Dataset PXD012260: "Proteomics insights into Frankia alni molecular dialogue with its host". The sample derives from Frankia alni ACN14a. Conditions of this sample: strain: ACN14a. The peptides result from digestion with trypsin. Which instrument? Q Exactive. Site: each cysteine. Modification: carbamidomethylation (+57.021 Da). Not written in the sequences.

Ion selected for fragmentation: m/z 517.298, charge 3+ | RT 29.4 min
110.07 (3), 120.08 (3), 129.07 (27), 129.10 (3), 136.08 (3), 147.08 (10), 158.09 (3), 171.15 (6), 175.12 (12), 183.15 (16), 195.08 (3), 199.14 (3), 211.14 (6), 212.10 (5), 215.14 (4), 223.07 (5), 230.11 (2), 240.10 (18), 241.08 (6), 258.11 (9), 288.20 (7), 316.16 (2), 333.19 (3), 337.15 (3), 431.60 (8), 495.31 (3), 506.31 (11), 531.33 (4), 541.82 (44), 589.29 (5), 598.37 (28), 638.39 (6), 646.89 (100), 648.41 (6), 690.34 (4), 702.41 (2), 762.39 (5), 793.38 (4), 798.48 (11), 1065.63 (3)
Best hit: EQPLAGRPAVVVSAR [high]
Modifications: none | Monoisotopic mass: 1548.8736 Da | Explained intensity: 82% | Bond coverage: 8 of 14 | Protein match: FMN dependent NADH:quinone oxidoreductase (azoR, Q0RN11) | Protein positions: 125-139
Marked peaks: 175.12 [y(1)] | 333.19 [y(3)] | 531.33 [y(5)] | 798.48 [y(8)] | 506.31 [y(10)++] | 541.82 [y(11)++] | 598.37 [y(12)++] | 646.89 [y(13)++] | 431.60 [y(13)+++] | 258.11 [b(2)] | 158.09 [y(1)-NH3] | 316.16 [y(3)-NH3] | 638.39 [y(13)-NH3++] | 702.41 [y(14)-NH3++] | 240.10 [b(2)-H2O] | 241.08 [b(2)-NH3] | 337.15 [b(3)-H2O] | 230.11 [a(2)] | 129.07 [int AG] | 171.15 [int VV-CO] | 183.15 [int PL-CO] | 199.14 [int VV] | 211.14 [int PL] | 495.31 [int PLAGR]